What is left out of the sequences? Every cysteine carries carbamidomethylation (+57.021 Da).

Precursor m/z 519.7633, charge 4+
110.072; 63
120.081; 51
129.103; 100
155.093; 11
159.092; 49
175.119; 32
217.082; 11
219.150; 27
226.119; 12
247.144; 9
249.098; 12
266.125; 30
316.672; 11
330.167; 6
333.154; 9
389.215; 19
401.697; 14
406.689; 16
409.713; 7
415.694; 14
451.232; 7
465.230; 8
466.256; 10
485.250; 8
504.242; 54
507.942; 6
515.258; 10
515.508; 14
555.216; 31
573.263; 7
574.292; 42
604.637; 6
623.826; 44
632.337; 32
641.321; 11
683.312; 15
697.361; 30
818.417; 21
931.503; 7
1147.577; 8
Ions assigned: 110.072 -> immonium H | 120.081 -> immonium F | 159.092 -> immonium W | 175.119 -> y1+ | 217.082 -> int SE | 219.150 -> int FV-CO | 247.144 -> int FV | 249.098 -> b2-NH3+ | 266.125 -> b2+ | 316.672 -> y5++ | 330.167 -> int SEL | 333.154 -> b6-H2O++ | 389.215 -> y3+ | 406.689 -> b7-H2O++ | 409.713 -> y6++ | 415.694 -> b7++ | 465.230 -> b8++ | 466.256 -> y7++ | 504.242 -> y4+ | 507.942 -> y12+++ | 515.258 -> precursor-H2O++++ | 515.508 -> precursor-NH3++++ | 555.216 -> b5+ | 573.263 -> b10++ | 574.292 -> y9++ | 623.826 -> y10++ | 632.337 -> y5+ | 683.312 -> b6+ | 697.361 -> y11++ | 818.417 -> y6+ | 931.503 -> y7+ | 1147.577 -> y9+
Best match: HQSSDKFVSELWKDVDR
Confidence: 99%
PTMs: none | Elemental formula: C91H138N26O30 | Calculated monoisotopic mass: 2075.0072 Da | From protein: Myosin-9 (MYH9, P35579) | Protein positions: 601-617 | Taxon: Homo sapiens | Observed mass: 2075.024 Da

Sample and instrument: The sample was taken from Homo sapiens. Peptide fragmentation: HCD.